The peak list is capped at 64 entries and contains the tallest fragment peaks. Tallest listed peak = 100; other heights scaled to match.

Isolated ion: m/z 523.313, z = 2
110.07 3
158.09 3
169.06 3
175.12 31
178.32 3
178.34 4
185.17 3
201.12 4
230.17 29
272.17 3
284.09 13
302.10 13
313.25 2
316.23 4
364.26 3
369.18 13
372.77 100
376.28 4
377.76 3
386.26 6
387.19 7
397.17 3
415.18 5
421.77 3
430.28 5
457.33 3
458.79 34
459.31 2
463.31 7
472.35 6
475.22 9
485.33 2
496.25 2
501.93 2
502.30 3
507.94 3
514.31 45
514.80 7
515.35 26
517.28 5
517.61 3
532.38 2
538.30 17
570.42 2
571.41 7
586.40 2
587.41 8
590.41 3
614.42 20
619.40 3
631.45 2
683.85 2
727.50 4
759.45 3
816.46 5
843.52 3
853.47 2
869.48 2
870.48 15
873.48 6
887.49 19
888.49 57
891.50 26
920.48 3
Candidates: {"EGDIVK[TMT6plex]R": "99%"}
Modified residues: a TMT 6/10/11-plex tag on K6
Molecular formula: C42[13C]4H81N12[15N]O14
Source protein: ATP synthase F(1) complex subunit alpha, mitochondrial (ATP5F1A, P25705)
Location: 127-133
Species: Homo sapiens
Assigned peaks: 158.09: y1-NH3; 169.06: b2-H2O; 175.12: y1; 230.17: cleaved tag; 284.09: b3-H2O; 302.10: b3; 364.26: y4-NH3++; 372.77: y4++; 387.19: a4; 397.17: b4-H2O; 415.18: b4; 421.77: y5-NH3++; 430.28: y5++; 457.33: internal VK[TMT6plex]; 458.79: y6++; 496.25: b5-H2O; 514.31: p-H2O++; 514.80: p-NH3++; 515.35: y2-NH3; 532.38: y2; 570.42: internal IVK[TMT6plex]; 614.42: y3-NH3; 631.45: y3; 727.50: y4-NH3

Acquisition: Sample origin: Homo sapiens. Sample conditions: material: cultured cells. Digestion protease: trypsin. The peptide ions were fragmented by HCD; the mass spectrometer was Orbitrap Fusion Lumos.